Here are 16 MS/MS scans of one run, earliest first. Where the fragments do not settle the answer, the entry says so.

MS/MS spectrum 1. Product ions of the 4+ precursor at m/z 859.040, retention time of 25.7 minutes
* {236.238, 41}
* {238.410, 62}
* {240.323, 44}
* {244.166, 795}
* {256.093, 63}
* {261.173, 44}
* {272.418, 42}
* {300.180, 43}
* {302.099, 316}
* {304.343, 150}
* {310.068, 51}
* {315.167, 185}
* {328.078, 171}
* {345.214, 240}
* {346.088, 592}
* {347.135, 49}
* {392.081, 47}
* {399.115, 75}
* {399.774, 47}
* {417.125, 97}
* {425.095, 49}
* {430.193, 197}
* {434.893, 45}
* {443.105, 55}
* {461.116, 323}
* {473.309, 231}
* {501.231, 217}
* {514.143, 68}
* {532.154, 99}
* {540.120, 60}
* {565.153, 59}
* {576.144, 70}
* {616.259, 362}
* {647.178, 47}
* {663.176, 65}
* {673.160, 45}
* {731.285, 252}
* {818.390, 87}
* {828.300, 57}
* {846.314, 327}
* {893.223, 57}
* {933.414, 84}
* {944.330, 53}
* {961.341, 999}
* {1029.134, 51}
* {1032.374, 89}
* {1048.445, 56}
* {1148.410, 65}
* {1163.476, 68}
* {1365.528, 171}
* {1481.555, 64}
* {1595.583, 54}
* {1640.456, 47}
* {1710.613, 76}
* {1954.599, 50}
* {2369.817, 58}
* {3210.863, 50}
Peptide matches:
#1 KADDADDDDADDDDDDDDDSDDDDDDDKTPK at M+1, probability 99%
Mods: none | Calculated mass: 3431.1320 Da | Intensity explained: 74% | Measured neutral mass: 3432.131 Da (M+1 peak)
Assigned peaks: 244.166: y2; 302.099: int ADD; 315.167: b3; 345.214: y3; 346.088: int DDD; 417.125: int DDAD; 430.193: b4; 461.116: int DDDD; 473.309: y4; 501.231: b5; 616.259: b6; 731.285: b7; 818.390: y7; 828.300: b8-H2O; 846.314: b8; 933.414: y8; 961.341: b9; 1032.374: b10; 1048.445: y9; 1163.476: y10; 1365.528: y12; 1595.583: y14; 1710.613: y15

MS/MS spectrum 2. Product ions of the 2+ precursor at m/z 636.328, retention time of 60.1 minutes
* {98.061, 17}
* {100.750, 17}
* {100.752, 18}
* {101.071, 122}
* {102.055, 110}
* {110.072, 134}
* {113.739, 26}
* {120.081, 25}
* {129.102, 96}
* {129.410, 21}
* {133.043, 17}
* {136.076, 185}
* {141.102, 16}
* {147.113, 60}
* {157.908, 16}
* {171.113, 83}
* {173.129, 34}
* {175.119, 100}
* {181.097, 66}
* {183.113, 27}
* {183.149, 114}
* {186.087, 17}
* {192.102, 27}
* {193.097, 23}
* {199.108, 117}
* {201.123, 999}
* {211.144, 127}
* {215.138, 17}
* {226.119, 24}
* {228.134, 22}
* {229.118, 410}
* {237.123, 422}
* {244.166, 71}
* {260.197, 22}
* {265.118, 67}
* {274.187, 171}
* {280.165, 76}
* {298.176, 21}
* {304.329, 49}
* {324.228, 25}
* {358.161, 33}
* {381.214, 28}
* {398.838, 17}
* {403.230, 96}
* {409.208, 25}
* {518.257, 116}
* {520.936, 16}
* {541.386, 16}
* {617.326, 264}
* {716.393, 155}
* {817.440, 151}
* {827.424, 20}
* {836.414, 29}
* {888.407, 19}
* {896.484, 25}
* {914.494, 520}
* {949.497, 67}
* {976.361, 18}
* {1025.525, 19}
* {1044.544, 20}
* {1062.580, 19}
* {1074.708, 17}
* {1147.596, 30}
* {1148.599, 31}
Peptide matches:
#1 DLEPTVVDEVR, probability 99%
Mods: none | Calculated mass: 1270.6405 Da | Intensity explained: 61% | Measured neutral mass: 1270.641 Da | Cleavage: one end was not made by the enzyme
Assigned peaks: 102.055: E immonium; 171.113: int PT-CO; 175.119: y1; 181.097: int PT-H2O; 199.108: int PT; 201.123: a2; 229.118: b2; 274.187: y2; 280.165: int PTV-H2O; 298.176: int PTV; 358.161: b3; 403.230: y3; 518.257: y4; 617.326: y5; 716.393: y6; 817.440: y7; 896.484: y8-H2O; 914.494: y8; 1025.525: y9-H2O

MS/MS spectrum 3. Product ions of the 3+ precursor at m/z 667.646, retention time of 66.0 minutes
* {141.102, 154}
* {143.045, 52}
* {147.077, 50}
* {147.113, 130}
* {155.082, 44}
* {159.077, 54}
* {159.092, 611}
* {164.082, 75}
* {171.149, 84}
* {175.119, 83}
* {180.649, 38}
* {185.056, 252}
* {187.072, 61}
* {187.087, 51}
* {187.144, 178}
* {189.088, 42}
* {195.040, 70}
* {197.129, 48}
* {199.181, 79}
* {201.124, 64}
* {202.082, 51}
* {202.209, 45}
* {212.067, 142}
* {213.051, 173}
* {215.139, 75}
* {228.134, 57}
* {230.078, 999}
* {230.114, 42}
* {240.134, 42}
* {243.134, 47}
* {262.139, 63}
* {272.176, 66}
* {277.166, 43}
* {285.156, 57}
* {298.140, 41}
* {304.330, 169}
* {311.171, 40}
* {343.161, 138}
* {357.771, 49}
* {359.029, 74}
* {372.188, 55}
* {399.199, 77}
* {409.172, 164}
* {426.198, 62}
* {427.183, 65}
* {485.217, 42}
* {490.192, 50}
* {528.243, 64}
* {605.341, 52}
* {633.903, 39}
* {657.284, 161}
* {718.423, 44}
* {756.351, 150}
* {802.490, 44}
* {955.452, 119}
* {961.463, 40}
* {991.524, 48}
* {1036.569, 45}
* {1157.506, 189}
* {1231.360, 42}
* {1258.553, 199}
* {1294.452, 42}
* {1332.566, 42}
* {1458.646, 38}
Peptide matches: no reliable match
Measured neutral mass: 1999.916 Da

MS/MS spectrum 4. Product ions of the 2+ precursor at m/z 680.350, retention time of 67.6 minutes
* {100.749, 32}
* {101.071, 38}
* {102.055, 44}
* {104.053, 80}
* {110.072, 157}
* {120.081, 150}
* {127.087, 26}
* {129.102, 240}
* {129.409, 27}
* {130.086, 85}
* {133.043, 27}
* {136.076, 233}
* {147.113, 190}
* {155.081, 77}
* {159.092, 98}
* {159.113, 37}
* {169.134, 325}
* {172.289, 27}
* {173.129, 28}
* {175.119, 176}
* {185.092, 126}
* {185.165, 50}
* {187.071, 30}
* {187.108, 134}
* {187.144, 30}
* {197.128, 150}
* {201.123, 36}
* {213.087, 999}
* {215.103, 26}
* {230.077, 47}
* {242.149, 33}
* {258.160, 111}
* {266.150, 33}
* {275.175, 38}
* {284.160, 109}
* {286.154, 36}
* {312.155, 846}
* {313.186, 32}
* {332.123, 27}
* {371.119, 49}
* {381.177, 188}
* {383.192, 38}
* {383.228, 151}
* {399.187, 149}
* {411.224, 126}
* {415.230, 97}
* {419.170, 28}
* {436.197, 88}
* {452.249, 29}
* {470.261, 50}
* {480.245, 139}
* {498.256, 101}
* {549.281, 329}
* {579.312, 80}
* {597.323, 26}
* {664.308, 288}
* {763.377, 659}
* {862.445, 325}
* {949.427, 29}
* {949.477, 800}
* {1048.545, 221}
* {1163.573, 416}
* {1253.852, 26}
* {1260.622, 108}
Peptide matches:
#1 VPDVSVVDLTC(+57.02)R, probability 99%
Mods: carbamidomethylation on C11 | Calculated mass: 1358.6864 Da | Intensity explained: 74% | Measured neutral mass: 1358.685 Da | Cleavage: one end was not made by the enzyme
Assigned peaks: 133.043: C(cam) immonium; 159.113: int VS-CO; 169.134: a2; 175.119: y1; 185.092: int PD-CO; 187.108: int VS; 197.128: b2; 213.087: int PD; 215.103: int DV; 284.160: a3; 312.155: b3; 383.228: a4; 399.187: int PDVS; 411.224: b4; 419.170: y3-NH3; 436.197: y3; 470.261: a5; 480.245: b5-H2O; 498.256: b5; 549.281: y4; 579.312: b6-H2O; 597.323: b6; 664.308: y5; 763.377: y6; 862.445: y7; 949.477: y8; 1048.545: y9; 1163.573: y10; 1260.622: y11

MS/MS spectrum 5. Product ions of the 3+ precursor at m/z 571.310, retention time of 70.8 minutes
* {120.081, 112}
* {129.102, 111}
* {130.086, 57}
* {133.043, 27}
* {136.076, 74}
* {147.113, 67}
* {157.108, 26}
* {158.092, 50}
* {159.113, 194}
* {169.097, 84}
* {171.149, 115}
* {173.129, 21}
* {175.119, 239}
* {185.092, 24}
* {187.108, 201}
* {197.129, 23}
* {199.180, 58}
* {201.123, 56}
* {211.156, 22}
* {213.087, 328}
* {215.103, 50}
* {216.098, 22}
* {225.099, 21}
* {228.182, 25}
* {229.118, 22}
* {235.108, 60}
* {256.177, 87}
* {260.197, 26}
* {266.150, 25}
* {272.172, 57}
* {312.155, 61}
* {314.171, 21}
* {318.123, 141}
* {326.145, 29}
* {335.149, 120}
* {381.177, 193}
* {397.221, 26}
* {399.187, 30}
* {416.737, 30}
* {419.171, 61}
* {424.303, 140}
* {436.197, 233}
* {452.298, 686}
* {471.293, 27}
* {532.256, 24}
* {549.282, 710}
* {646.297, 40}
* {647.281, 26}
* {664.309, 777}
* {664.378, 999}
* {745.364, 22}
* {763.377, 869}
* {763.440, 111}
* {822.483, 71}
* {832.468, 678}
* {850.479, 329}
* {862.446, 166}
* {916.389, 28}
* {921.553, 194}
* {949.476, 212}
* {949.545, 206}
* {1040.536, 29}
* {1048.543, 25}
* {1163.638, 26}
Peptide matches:
#1 RVPVPDVSVVDLTC(+57.02)R, probability 99%
Mods: carbamidomethylation on C14 | Calculated mass: 1710.9087 Da | Intensity explained: 89% | Measured neutral mass: 1710.908 Da | Cleavage: one end was not made by the enzyme
Assigned peaks: 120.081: b2-NH3 2+; 133.043: C(cam) immonium; 157.108: y1-H2O; 158.092: y1-NH3; 159.113: int VS-CO; 169.097: int VS-H2O; 175.119: y1; 185.092: int PD-CO; 187.108: int VS; 197.129: int VP; 201.123: int DL-CO; 213.087: int PD; 215.103: int DV; 228.182: a2; 229.118: int DL; 256.177: b2; 312.155: int VPD; 314.171: int VVD; 318.123: y2-NH3; 335.149: y2; 399.187: int PDVS; 416.737: b8-H2O 2+; 419.171: y3-NH3; 424.303: a4; 436.197: y3; 452.298: b4; 532.256: y4-NH3; 549.282: y4; 646.297: y5-H2O; 647.281: y5-NH3; 664.309: y5; 664.378: b6; 745.364: y6-H2O; 763.377: y6; 763.440: b7; 822.483: a8; 832.468: b8-H2O; 850.479: b8; 862.446: y7; 921.553: a9; 949.476: y8; 949.545: b9; 1048.543: y9; 1163.638: b11

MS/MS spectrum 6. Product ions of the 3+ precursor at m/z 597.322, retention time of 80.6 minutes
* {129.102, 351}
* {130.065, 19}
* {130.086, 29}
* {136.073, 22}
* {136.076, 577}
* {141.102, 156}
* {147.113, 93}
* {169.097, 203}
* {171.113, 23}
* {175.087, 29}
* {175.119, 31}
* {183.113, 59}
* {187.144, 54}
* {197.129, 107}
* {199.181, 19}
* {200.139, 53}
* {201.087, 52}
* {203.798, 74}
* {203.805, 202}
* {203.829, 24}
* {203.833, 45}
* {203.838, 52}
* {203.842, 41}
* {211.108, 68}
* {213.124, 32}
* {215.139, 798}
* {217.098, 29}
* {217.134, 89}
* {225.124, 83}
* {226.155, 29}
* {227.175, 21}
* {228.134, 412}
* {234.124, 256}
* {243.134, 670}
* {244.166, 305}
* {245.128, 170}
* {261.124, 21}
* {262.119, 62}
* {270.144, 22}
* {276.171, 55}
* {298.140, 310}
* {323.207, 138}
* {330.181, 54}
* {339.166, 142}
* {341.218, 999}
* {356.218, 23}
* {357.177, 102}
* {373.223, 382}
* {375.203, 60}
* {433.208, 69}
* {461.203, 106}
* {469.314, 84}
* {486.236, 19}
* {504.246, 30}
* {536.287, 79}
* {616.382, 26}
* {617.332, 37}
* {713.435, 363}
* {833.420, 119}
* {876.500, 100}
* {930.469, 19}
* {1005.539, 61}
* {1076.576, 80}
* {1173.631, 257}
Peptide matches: unidentified
Measured neutral mass: 1788.944 Da

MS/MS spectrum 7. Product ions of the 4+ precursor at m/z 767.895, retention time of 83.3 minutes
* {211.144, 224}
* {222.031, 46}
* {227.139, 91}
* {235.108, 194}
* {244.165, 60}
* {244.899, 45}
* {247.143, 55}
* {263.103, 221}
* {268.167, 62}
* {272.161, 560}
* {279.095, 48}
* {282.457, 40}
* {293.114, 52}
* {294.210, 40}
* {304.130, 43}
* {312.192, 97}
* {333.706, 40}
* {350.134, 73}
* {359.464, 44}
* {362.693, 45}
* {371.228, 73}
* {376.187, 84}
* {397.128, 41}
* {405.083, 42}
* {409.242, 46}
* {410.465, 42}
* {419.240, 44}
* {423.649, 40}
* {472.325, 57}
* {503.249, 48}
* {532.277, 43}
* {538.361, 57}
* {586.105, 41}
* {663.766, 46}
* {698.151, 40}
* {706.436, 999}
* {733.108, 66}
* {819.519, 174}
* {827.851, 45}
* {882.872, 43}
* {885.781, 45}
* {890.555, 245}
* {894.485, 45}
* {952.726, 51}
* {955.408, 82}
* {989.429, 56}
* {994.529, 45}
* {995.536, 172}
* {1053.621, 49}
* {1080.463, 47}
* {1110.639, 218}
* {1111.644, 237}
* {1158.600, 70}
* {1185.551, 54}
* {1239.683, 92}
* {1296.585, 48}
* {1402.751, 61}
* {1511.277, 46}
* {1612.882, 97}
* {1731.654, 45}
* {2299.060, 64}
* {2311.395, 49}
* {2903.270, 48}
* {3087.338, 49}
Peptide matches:
#1 TGIVMDSGDGVSHTVPIYEGYALPHAILR, probability 45%
#2 TGIVMDSGDGVSHTVPIYEGYALPHAIIR, probability 45%
Measured neutral mass: 3067.551 Da
Assigned peaks for the first candidate: 211.144: int PI; 235.108: int YA; 244.165: a3; 272.161: b3; 293.114: int YE; 350.134: int YEG; 371.228: b4; 419.240: int ALPH; 472.325: y4; 503.249: int PIYE; 706.436: y6; 819.519: y7; 890.555: y8; 1053.621: y9; 1110.639: y10; 1111.644: y10 iso1; 1239.683: y11; 1402.751: y12; 1612.882: y14

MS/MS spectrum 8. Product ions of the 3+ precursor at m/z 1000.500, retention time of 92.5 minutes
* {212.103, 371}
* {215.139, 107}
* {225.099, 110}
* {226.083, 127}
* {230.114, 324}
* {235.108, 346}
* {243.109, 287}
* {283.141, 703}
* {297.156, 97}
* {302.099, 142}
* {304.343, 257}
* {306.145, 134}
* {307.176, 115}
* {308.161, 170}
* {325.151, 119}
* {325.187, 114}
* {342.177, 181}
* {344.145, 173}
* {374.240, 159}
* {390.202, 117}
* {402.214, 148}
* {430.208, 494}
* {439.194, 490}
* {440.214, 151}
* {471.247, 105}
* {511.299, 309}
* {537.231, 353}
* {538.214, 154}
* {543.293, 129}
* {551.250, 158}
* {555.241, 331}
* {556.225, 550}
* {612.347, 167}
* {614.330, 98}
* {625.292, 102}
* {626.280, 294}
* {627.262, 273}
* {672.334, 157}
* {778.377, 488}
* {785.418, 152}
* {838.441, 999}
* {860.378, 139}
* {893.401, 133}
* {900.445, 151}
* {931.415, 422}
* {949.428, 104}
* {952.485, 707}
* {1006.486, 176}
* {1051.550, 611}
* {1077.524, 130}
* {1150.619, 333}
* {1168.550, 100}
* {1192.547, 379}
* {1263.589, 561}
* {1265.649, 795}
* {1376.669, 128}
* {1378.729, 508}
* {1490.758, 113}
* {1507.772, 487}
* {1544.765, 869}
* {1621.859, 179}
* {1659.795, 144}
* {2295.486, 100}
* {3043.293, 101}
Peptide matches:
#1 QTLDDAYAAPANFLEIDVVNPETHGLGK at M+1, probability 90%
Mods: none | Calculated mass: 2997.4720 Da | Intensity explained: 62% | Measured neutral mass: 2998.478 Da (M+1 peak)
Assigned peaks: 212.103: b2-H2O; 215.139: int TL; 230.114: b2; 235.108: int AY; 283.141: int PAN; 302.099: int DDA; 306.145: int AYA; 325.187: b3-H2O; 344.145: int LDD; 374.240: y4; 390.202: int FLE; 430.208: int PANF; 440.214: b4-H2O; 471.247: int LEID; 511.299: y5; 543.293: int PANFL; 555.241: b5-H2O; 556.225: b5-NH3; 612.347: y6; 626.280: b6-H2O; 627.262: b6-NH3; 672.334: int PANFLE; 838.441: y8; 860.378: b8-H2O; 931.415: b9-H2O; 949.428: b9; 952.485: y9; 1051.550: y10; 1150.619: y11; 1265.649: y12; 1376.669: y26-NH3 2+; 1378.729: y13; 1490.758: y14-NH3; 1507.772: y14

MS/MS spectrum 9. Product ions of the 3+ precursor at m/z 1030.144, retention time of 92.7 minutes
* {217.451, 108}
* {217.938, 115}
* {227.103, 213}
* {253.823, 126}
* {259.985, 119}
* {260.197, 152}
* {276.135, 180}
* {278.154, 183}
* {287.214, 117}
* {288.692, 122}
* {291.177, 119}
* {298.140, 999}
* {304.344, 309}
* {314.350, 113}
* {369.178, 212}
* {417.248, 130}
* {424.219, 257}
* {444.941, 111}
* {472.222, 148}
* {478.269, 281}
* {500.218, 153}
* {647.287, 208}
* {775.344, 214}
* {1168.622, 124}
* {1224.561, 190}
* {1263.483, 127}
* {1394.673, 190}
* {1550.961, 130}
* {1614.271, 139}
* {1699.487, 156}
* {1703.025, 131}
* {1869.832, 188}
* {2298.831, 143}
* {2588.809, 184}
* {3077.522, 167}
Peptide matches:
#1 APEAMFQPSFLGMESAGIHETTYN(+0.98)SIMK, probability 85%
Mods: deamidation on N24 | Calculated mass: 3087.4028 Da | Intensity explained: 51% | Measured neutral mass: 3087.410 Da
Assigned peaks: 227.103: int PE; 276.135: int FQ; 278.154: y2; 298.140: b3; 369.178: b4; 472.222: a5; 478.269: y4; 500.218: b5; 647.287: b6; 775.344: b7; 1224.561: y10; 1394.673: y12; 1869.832: y17

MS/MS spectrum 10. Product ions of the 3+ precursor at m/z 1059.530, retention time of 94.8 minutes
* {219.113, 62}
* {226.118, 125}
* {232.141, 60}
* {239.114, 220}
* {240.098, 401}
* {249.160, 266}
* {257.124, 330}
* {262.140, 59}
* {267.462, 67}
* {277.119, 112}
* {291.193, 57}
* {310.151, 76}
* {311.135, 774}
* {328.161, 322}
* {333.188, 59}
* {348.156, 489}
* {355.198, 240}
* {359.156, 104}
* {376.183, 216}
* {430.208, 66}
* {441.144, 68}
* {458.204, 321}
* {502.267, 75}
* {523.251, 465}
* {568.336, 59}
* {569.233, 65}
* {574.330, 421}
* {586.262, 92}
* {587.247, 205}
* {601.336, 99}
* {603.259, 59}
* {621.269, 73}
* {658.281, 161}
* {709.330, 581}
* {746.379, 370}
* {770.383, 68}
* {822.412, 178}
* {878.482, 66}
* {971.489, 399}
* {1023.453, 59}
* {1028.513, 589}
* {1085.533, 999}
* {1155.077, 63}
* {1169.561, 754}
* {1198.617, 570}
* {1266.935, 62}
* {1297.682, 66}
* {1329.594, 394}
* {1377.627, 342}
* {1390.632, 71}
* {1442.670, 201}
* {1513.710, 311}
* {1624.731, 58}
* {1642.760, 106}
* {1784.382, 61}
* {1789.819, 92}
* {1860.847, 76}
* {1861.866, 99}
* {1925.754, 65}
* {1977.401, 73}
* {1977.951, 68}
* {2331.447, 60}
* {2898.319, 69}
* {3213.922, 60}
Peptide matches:
#1 YLDDDTIYHLQPSGLFVIGGPQGDAGLTGR at M+1, probability 90%
Mods: none | Calculated mass: 3174.5622 Da | Intensity explained: 36% | Measured neutral mass: 3175.568 Da (M+1 peak)
Assigned peaks: 232.141: y2; 249.160: a2; 333.188: y3; 355.198: int PSGL; 502.267: int PSGLF; 574.330: y6; 601.336: int PSGLFV; 746.379: y8; 971.489: y10; 1028.513: y11; 1085.533: y12; 1198.617: y13; 1297.682: y14; 1377.627: b11; 1861.866: b16-NH3; 1977.951: b17

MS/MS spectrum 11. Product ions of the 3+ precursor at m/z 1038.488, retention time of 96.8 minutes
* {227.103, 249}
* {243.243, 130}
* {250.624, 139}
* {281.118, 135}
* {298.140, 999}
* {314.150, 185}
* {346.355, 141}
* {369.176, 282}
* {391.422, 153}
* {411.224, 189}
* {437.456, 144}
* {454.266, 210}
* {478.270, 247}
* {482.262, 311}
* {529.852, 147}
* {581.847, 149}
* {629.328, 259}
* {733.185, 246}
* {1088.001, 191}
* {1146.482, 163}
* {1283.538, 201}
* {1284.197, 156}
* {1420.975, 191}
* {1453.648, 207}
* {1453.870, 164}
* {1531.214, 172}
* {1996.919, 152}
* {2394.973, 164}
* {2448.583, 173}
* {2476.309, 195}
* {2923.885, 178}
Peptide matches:
#1 APEALFQPSFLGMEAAGIHETC(+57.02)YN(+0.98)SIMK, probability 85%
Mods: carbamidomethylation on C22 and deamidation on N24 | Calculated mass: 3112.4344 Da | Intensity explained: 50% | Measured neutral mass: 3112.442 Da
Assigned peaks: 227.103: int PE; 298.140: b3; 369.176: b4; 411.224: int PEAL; 454.266: a5; 478.270: y4; 482.262: b5; 629.328: b6; 1146.482: y9; 1283.538: y10; 1453.648: y12

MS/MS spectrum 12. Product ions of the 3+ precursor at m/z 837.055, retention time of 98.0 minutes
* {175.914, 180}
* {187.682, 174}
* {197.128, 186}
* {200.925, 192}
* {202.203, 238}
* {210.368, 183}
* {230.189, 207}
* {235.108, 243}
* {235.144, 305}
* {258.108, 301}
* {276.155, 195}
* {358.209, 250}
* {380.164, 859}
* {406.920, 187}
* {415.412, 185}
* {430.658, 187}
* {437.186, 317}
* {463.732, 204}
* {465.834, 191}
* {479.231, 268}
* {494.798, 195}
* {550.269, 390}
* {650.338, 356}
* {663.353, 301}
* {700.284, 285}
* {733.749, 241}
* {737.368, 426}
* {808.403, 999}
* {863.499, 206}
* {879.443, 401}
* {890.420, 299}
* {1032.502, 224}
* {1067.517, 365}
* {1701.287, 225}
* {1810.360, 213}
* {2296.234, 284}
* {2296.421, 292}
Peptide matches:
#1 LCYVALDFEQEMSTAASSSSLEK, probability 90%
Mods: none | Calculated mass: 2508.1400 Da | Intensity explained: 48% | Measured neutral mass: 2508.143 Da
Assigned peaks: 258.108: int EQ; 276.155: y2; 380.164: b3; 437.186: int CYVA; 479.231: b4; 550.269: b5; 650.338: y6; 663.353: b6; 737.368: y7; 808.403: y8; 879.443: y9; 1067.517: y11

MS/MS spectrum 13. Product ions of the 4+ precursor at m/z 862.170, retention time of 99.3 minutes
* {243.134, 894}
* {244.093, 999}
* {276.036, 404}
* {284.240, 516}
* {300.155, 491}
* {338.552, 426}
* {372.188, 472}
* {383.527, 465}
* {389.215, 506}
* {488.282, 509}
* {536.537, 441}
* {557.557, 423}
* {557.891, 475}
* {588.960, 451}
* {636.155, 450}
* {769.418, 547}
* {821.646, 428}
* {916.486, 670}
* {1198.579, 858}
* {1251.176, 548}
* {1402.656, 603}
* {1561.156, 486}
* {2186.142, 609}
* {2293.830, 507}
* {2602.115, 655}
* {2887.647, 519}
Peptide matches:
#1 ALDALREFNEDGALEVLDQ(+0.98)FGNSDLSHVQNK, probability 30%
#2 ALDALREFNEDGALEVLDQFGNSDLSHVQNK at M+1, probability 15%
#3 ALDALREFNEDGALEVLDQFGN(+0.98)SDLSHVQNK, probability 5%
Measured neutral mass: 3444.651 Da
Assigned peaks for the first candidate: 244.093: int DGA; 300.155: b3; 372.188: y3-NH3; 389.215: y3; 488.282: y4; 769.418: b7; 916.486: b8; 1198.579: y11; 1402.656: b13

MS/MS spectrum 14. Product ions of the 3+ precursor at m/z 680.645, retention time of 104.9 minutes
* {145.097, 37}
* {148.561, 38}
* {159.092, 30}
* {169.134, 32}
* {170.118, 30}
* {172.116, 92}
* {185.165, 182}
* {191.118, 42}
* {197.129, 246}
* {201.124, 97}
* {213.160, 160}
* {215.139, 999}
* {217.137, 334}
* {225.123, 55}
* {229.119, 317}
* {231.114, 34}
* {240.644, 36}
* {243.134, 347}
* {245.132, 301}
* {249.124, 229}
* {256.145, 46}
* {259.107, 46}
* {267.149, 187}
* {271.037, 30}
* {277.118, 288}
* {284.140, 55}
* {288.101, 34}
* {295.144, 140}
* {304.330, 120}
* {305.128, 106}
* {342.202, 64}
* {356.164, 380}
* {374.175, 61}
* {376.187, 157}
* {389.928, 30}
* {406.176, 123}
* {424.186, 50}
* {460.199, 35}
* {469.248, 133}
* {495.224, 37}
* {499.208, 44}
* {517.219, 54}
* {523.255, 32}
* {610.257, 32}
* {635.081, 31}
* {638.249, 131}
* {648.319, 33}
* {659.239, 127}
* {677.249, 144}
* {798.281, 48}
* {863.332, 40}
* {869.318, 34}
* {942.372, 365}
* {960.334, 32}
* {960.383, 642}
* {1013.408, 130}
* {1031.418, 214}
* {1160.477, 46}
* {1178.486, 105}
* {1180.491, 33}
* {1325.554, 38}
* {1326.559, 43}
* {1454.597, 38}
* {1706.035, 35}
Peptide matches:
#1 EIMLVEFFAPWC(+57.02)GH(+15.99)C(+57.02)K, probability 65%
Measured neutral mass: 2038.913 Da
Assigned peaks: 159.092: W immonium; 185.165: int LV-CO; 201.124: int VE-CO; 213.160: int LV; 215.139: a2; 217.137: int IM-CO; 225.123: b2-H2O; 229.119: int VE; 243.134: b2; 245.132: int IM; 249.124: int EF-CO; 256.145: int PW-CO; 259.107: int EF-H2O; 267.149: int FF-CO; 277.118: int EF; 284.140: int PW; 295.144: int FF; 342.202: int LVE; 356.164: b3-H2O; 374.175: b3; 376.187: int VEF; 406.176: int EFF-H2O; 424.186: int EFF; 460.199: y3; 469.248: b4-H2O; 495.224: int EFFA; 499.208: y4-H2O; 517.219: y4; 523.255: int VEFF; 677.249: y5; 863.332: y6; 960.383: y7; 1031.418: y8; 1178.486: y9; 1325.554: y10; 1326.559: y10 iso1; 1454.597: y11

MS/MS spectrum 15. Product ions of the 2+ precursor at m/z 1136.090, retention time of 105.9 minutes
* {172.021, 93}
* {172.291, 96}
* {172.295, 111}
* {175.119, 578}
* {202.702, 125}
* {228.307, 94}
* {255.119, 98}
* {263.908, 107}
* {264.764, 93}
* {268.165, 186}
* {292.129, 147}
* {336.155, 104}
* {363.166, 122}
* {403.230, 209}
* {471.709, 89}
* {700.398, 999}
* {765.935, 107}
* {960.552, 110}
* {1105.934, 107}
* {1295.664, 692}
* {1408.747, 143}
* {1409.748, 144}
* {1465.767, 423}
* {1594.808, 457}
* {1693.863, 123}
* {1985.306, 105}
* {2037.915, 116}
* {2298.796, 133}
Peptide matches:
#1 LTAYQVEGIGYDFIPTVLDR at M+1, probability 90%
Mods: none | Calculated mass: 2269.1630 Da | Intensity explained: 73% | Measured neutral mass: 2270.165 Da (M+1 peak)
Assigned peaks: 175.119: y1; 268.165: b3-H2O; 292.129: int YQ; 336.155: int TAY; 363.166: int AYQ; 403.230: y3; 700.398: y6; 960.552: y8; 1295.664: y11; 1408.747: y12; 1409.748: y12 iso1; 1465.767: y13; 1594.808: y14

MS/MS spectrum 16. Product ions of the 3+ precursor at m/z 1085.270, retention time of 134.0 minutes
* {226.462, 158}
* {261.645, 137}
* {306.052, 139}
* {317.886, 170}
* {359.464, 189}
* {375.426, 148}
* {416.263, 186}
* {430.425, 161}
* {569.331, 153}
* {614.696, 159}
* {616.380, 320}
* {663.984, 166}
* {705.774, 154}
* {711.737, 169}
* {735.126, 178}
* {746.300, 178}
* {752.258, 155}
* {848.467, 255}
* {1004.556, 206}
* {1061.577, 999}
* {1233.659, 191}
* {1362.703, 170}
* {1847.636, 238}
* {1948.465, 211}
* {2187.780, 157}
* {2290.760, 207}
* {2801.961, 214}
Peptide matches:
#1 SEAVADLLLLDVAPLSLGIETAGGVMTSLIQR at M+1, probability 60%
Measured neutral mass: 3252.788 Da (M+1 peak)
Assigned peaks: 416.263: y3; 616.380: y5; 848.467: y7; 1004.556: y9; 1061.577: y10; 1233.659: y12; 1362.703: y13

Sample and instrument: Peptides were produced with trypsin as the protease. For these measurements the instrument was Q Exactive.